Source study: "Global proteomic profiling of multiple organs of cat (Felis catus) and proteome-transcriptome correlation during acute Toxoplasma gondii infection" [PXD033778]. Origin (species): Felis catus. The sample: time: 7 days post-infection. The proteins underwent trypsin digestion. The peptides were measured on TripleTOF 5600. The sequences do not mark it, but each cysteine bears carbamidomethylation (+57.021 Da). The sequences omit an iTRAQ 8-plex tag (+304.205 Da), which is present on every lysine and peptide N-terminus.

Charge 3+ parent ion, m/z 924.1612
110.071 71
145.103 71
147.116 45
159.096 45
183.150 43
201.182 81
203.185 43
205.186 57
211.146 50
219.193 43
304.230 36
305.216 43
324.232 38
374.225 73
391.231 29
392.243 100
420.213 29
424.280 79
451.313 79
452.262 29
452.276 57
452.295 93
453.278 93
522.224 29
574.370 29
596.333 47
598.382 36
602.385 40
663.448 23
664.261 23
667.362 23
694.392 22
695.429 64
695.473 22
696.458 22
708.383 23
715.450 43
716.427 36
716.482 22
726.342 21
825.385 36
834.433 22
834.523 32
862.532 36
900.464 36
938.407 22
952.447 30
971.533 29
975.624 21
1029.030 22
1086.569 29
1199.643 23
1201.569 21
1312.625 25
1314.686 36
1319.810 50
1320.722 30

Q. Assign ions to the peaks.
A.
451.31,y1+
598.38,y2+
695.43,y3+
971.53,y5+
1086.57,y6+
1314.69,y8+
392.24,b1+
602.39,b3+
715.45,b4+
862.53,b5+
975.62,b6+
900.46,b14++
110.07,imm(H)

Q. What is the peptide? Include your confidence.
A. SPIIFIGTGEHIDDFEPFK
Probability correct: 0.99

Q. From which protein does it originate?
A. Signal recognition particle 54 kDa protein (SRP54, A0ABI7X0U8), residues 290 to 308.

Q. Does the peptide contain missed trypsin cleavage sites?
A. There are none.